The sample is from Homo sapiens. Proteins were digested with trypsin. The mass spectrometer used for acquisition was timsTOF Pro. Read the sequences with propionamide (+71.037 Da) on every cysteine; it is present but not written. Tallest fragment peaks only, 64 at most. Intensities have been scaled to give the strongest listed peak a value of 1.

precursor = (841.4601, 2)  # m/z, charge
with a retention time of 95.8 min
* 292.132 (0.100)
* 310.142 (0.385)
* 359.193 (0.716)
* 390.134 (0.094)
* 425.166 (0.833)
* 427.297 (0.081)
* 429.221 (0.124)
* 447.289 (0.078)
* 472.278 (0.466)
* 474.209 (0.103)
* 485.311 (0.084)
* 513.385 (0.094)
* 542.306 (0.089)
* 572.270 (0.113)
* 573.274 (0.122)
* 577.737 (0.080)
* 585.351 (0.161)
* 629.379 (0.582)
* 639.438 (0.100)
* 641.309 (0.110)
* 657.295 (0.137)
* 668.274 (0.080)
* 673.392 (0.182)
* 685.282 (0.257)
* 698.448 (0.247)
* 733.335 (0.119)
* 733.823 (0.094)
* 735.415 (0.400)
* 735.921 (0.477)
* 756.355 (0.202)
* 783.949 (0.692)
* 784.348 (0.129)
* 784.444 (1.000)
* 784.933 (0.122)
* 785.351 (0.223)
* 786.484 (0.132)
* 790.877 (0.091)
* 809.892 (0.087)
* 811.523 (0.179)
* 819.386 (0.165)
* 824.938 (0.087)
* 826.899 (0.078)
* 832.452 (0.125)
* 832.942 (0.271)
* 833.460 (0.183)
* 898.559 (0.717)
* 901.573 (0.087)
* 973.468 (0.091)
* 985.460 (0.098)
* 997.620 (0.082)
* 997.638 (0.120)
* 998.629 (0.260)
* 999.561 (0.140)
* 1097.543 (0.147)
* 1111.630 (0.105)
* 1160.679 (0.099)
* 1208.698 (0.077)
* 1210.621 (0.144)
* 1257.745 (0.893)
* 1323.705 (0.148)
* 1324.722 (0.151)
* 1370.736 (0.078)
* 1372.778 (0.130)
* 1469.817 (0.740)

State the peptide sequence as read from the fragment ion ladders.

The precursor m/z of 841.4601 at charge 2+ translates to a neutral mass of 1680.906 Da.

y ladder, starting at 19.018 for water plus a proton, read from the C-terminus:
y ion 359.193: +340.175 = unidentified residues
y ion 472.278: +113.085 = L/I
y ion 585.351: +113.073 = L/I
y ion 698.448: +113.097 = L/I
y ion 811.523: +113.075 = L/I
y ion 898.559: +87.036 = S
y ion 997.620: +99.061 = V
y ion 1160.679: +163.059 = Y
y ion 1257.745: +97.066 = P
y ion 1372.778: +115.033 = D
y ion 1469.817: +97.039 = P
Delta mass, final y ion to intact peptide (MH+): 212.10 = a mass that would fit D + P

Reading from the N-terminal end, the b series starts at a proton (1.007):
b ion 310.142: +309.135 = unidentified residues
b ion 425.166: +115.024 = D
b ion 685.282: +260.116 = a mass that would fit L/I + M(+15.99), or P + Y
b ion 784.348: +99.066 = V
b ion 1097.543: +313.195 = unidentified residues
b ion 1210.621: +113.078 = L/I
b ion 1323.705: +113.084 = L/I
Spacing between the final b ion and MH+ minus water: 340.20 = unidentified residues

The steps fix (212.10 Da)PDPYVSLLLL(340.175 Da), where a mass stands for residues that they leave open. L stands for leucine or isoleucine, which have the same mass.

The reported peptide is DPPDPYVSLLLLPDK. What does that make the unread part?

DP accounts for the 212.10 gap (calc. 212.080).
PDK accounts for the 340.175 gap (calc. 340.175).
Calculated mass 1680.897 Da; observed 1680.906 Da.

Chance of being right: 99%
Annotation: y3 (359.193), y4 (472.278), y5 (585.351), y6 (698.448), y7 (811.523), y8 (898.559), y9 (997.620), y10 (1160.679), y11 (1257.745), y11^2+ (629.379), y12 (1372.778), y13 (1469.817), y13^2+ (735.415), y14^2+ (783.949), b3 (310.142), b4 (425.166), b6 (685.282), b7 (784.348), b10 (1097.543), b11 (1210.621), b12 (1323.705), b3-H2O (292.132), a7 (756.355), prec-H2O^2+ (832.452), prec-NH3^2+ (832.942), int. PDPYV (572.270), int. PYVSLL (673.392), y13^2+ isotope (735.921), y14^2+ isotope (784.444)